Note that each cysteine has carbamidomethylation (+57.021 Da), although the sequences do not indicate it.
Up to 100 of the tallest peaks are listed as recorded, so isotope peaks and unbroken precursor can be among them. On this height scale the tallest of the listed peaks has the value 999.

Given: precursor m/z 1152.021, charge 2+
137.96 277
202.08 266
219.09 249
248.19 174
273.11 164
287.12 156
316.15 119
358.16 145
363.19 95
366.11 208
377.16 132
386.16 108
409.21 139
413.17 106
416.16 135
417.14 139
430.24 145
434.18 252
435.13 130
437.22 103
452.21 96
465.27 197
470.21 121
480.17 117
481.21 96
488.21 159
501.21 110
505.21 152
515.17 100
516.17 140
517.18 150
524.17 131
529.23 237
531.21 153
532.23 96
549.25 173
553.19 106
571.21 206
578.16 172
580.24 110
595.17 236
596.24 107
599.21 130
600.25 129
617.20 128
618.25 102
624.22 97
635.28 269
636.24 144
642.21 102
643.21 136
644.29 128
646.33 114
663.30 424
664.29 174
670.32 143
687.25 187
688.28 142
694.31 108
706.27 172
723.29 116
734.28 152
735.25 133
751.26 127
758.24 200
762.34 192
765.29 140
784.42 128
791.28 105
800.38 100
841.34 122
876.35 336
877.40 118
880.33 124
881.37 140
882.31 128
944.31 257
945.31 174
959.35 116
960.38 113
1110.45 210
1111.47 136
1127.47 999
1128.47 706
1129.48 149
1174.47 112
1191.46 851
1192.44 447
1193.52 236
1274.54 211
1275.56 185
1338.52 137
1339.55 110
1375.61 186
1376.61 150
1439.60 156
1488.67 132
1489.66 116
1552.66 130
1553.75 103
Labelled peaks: 248.19 y2, 363.19 y3, 434.18 y4, 549.25 y5, 663.30 y6, 762.34 y7, 876.35 y8, 1191.46 y11, 1338.52 y12, 1439.60 y13, 1552.66 y14, 219.09 b2, 366.11 b3, 480.17 b4, 595.17 b5, 751.26 b7, 416.16 y4-H2O, 417.14 y4-NH3, 531.21 y5-H2O, 1174.47 y11-NH3, 578.16 b5-NH3, 635.28 b6-NH3, 734.28 b7-NH3, 452.21 a4, 624.22 a6, 723.29 a7, 636.24 b6-NH3 isotope, 664.29 y6 isotope, 877.40 y8 isotope, 1192.44 y11 isotope, 1339.55 y12 isotope, 1553.75 y14 isotope
Peptide call: AM[+15.9949]FNDGVLTFPAM[+15.9949]NVNDADTK
Confidence: confident
Modifications: oxidation on M2 and oxidation on M13
Theoretical neutral mass: 2302.0246 Da
Share of listed intensity explained: 36%
Bonds covered: 15 of 20
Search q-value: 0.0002
Species: Trichodesmium erythraeum
Observed mass: 2302.027 Da

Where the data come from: The origin of the sample is Trichodesmium erythraeum IMS101. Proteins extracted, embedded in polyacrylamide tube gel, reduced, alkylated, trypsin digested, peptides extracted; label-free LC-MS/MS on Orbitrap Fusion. Conditions of this sample: strain: IMS101. Digest: trypsin. Which instrument? Orbitrap Fusion. Fragment tolerance: 0.5 m/z.